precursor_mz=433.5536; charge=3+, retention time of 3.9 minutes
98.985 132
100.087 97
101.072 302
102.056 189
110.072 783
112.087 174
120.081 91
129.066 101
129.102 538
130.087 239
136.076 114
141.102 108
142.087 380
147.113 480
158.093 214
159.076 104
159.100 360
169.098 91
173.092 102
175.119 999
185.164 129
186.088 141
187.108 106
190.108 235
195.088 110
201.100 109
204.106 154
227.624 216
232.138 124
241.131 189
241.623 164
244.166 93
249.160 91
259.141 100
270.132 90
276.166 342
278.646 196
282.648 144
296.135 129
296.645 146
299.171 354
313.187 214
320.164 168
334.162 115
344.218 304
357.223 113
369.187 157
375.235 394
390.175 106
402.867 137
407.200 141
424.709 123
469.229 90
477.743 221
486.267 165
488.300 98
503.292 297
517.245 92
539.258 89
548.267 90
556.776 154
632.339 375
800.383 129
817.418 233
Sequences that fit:
1) K(+58.01)GTHGQEQVTR (confidence 75%)
Measured neutral mass: 1297.639 Da
Fragment assignments:
m/z 101.072: imm(Q)
m/z 102.056: imm(E)
m/z 110.072: imm(H)
m/z 112.087: imm(R-NH3)
m/z 158.093: y1-NH3+
m/z 159.076: int(GT)
m/z 173.092: b3++
m/z 175.119: y1+
m/z 186.088: int(GQ)
m/z 195.088: int(HG)
m/z 241.623: b4++
m/z 259.141: y2-NH3+
m/z 270.132: b5++
m/z 276.166: y2+
m/z 296.135: int(GTH)
m/z 334.162: b6++
m/z 357.223: y3-H2O+
m/z 375.235: y3+
m/z 390.175: b7-NH3++
m/z 469.229: y8-NH3++
m/z 477.743: y8++
m/z 486.267: y4-NH3+
m/z 503.292: y4+
m/z 539.258: b5+
m/z 548.267: y10-NH3++
m/z 556.776: y10++
m/z 632.339: y5+
m/z 800.383: y7-NH3+
m/z 817.418: y7+

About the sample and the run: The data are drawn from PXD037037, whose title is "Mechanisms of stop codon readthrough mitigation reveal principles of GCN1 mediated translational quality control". The study's record names Caenorhabditis elegans and Homo sapiens. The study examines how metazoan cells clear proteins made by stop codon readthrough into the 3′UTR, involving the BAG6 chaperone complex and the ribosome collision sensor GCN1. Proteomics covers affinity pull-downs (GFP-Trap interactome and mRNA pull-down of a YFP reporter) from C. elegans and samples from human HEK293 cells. Proteolysis: trypsin. MS/MS on Q Exactive HF, fragmentation by HCD.